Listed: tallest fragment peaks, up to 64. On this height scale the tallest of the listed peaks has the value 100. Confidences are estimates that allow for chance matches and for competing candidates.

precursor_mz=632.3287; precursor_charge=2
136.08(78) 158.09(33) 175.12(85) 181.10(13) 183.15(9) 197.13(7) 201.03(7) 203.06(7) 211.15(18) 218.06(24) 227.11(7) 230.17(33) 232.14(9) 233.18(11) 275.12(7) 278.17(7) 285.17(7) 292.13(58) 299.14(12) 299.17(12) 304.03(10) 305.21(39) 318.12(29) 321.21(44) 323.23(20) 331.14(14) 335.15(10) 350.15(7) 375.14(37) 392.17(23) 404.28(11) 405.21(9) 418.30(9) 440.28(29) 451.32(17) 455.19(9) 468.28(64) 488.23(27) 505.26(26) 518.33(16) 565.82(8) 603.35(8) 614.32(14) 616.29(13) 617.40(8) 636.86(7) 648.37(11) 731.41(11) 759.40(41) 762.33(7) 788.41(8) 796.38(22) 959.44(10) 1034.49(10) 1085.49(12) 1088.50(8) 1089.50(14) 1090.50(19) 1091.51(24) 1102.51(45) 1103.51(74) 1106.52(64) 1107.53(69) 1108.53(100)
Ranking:
#1 (+304.21)-YYQLGC(+57.02)R - firm
Modified residues: a TMTpro tag on the N-terminus and carbamidomethylation on C6; Chemical formula: C50[13C]7H87N13[15N]2O15S; Explained intensity: 41%; Cleavages seen: 5 of 6; Organism: Rattus norvegicus; Stretches of unproven order: Y2-Q3
Ions assigned:
imm(Y): 136.08
y1-NH3: 158.09
y1: 175.12
internal QLG: 299.17
whole tag: 305.21
y2-NH3: 318.12
internal LGC(+57.02): 331.14
y2: 335.15
y3-NH3: 375.14
y3: 392.17
internal YQL: 405.21
a1: 440.28
b1: 468.28
y4-NH3: 488.23
y4: 505.26
a2: 603.35
y5-NH3: 616.29
a3: 731.41
b3: 759.40
y6: 796.38

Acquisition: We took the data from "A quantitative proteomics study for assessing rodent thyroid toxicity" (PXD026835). organism=Rattus norvegicus. Recorded for this sample: strain: Wistar (RjHan:WI), male; material: liver; fraction: 1. Digestion of the proteins employed trypsin. Instrument: Q Exactive HF; fragmentation: HCD.